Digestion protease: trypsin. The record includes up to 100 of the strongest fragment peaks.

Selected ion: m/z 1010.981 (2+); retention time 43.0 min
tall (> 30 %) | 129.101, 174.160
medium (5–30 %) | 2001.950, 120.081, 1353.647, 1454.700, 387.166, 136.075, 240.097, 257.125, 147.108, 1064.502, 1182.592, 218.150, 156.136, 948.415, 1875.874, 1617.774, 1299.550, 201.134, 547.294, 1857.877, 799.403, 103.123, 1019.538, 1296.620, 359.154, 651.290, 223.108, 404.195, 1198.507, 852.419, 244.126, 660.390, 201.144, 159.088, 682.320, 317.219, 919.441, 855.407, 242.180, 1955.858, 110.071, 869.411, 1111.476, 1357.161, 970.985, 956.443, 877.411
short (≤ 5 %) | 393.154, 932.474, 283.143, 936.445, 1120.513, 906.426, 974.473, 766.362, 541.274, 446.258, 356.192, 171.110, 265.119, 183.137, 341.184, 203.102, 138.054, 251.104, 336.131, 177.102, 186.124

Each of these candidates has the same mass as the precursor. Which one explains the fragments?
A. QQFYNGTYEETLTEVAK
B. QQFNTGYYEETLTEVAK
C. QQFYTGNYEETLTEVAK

Best fit: C
Count the b and y ions that match: 10 for A, 9 for B and 12 for C.

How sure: 99%
Annotation: y2 = 218.150, y3 = 317.219, y4 = 446.258, y6 = 660.390, y9 = 1019.538, y10 = 1182.592, y11 = 1296.620, y12 = 1353.647, y13 = 1454.700, y14 = 1617.774, b2 = 257.125, b3 = 404.195, y1-18 = 129.101, y16-17 = 1875.874, b2-17 = 240.097, b3-17 = 387.166, b5-17 = 651.290, F immonium = 120.081, Y immonium = 136.075